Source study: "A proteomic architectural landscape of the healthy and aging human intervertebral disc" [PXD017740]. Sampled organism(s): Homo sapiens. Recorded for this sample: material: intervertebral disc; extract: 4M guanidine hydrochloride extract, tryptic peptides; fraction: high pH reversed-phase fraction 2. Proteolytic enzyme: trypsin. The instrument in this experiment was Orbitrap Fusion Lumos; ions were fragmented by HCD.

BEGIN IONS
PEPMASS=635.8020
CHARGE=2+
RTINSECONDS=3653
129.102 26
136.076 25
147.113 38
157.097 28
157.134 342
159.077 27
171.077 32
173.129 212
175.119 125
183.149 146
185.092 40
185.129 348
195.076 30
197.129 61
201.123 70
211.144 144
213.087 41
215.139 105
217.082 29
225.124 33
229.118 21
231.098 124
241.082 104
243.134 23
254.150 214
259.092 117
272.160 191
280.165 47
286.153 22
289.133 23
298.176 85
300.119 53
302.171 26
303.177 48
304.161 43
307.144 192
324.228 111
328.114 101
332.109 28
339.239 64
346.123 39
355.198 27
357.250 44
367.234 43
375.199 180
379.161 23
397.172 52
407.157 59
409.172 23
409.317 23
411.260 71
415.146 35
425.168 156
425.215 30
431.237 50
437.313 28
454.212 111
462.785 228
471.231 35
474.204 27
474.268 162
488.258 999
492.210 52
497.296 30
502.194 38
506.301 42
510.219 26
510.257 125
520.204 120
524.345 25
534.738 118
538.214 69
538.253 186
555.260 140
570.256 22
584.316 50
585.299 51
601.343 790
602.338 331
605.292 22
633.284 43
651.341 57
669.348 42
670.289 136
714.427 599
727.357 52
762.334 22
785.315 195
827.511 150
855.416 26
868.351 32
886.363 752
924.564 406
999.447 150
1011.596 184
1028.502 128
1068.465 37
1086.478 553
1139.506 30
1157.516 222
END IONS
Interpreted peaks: 129.102 -> y1-H2O | 147.113 -> y1 | 157.134 -> a2 | 185.129 -> b2 | 254.150 -> b3-H2O | 272.160 -> b3 | 289.133 -> y2-H2O | 302.171 -> SIT internal | 307.144 -> y2 | 332.109 -> TDD internal | 367.234 -> b4-H2O | 454.212 -> y3 | 534.738 -> y9-H2O++ | 555.260 -> y4 | 570.256 -> y10-H2O++ | 670.289 -> y5 | 785.315 -> y6 | 868.351 -> y7-H2O | 886.363 -> y7 | 999.447 -> y8 | 1068.465 -> y9-H2O | 1086.478 -> y9 | 1139.506 -> y10-H2O | 1157.516 -> y10
Rank 1: IASITDDTFC[Carbamidomethyl]K - high
Mods: carbamidomethylation on C10; Formula: C54H87N13O20S; Precursor mass error: -1.3 ppm; Share of listed intensity explained: 33%; Bond coverage: 10 of 10; Source protein: Mimecan (OGN, P20774); Organism: Homo sapiens; Measured neutral mass: 1269.589 Da; Termini: one end was not made by the enzyme; Residues the ladder does not order: none